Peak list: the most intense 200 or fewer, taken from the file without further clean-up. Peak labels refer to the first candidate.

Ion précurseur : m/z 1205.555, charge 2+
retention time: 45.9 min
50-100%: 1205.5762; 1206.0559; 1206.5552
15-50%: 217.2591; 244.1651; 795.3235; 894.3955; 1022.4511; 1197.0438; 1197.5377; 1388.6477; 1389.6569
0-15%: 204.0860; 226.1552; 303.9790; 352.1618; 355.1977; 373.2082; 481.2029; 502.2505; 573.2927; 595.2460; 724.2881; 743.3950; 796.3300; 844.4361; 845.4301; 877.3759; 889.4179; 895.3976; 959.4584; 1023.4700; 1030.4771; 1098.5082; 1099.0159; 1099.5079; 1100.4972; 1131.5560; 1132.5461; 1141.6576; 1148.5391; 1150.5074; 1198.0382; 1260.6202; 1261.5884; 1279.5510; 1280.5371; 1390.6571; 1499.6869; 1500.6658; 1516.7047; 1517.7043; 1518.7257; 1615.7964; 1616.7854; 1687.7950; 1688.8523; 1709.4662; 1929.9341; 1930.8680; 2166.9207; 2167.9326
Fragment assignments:
244.1651: y2
373.2082: y3
502.2505: y4
573.2927: y5
743.3950: y7
844.4361: y8
959.4584: y9
1131.5560: y11
1388.6477: y14
1516.7047: y15
1615.7964: y16
1098.5082: y21 2+
352.1618: b3
481.2029: b4
595.2460: b5
724.2881: b6
795.3235: b7
894.3955: b8
1022.4511: b9
1150.5074: b11
1279.5510: b12
2166.9207: b21
226.1552: y2-H2O
355.1977: y3-H2O
1499.6869: y15-NH3
877.3759: b8-NH3
1197.0438: prec-NH3 2+
796.3300: b7 isotope
895.3976: b8 isotope
1099.0159: y21 2+ isotope
1099.5079: y21 2+ 2nd isotope
1197.5377: prec-NH3 2+ isotope
1198.0382: prec-NH3 2+ 2nd isotope
1389.6569: y14 isotope
1390.6571: y14 2nd isotope
1517.7043: y15 isotope
2167.9326: b21 isotope
Candidates:
#1 DVHENEAVQGAETADTGLAEEPK, 99%
Formula: C99H156N28O42
Calculated monoisotopic mass: 2409.0932 Da
Intensity explained: 48%
Bonds covered: 17 of 22
Protein: Family with sequence similarity 114 member A1 (FAM114A1, A0A3Q1NHI6)
Position in protein: 109-131
Observed mass: 2409.095 Da

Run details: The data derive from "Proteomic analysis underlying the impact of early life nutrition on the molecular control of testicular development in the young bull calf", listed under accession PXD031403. Material from Bos taurus was analysed. Cleavage enzyme: trypsin. The mass spectrometer used was Q Exactive, with HCD as the fragmentation method.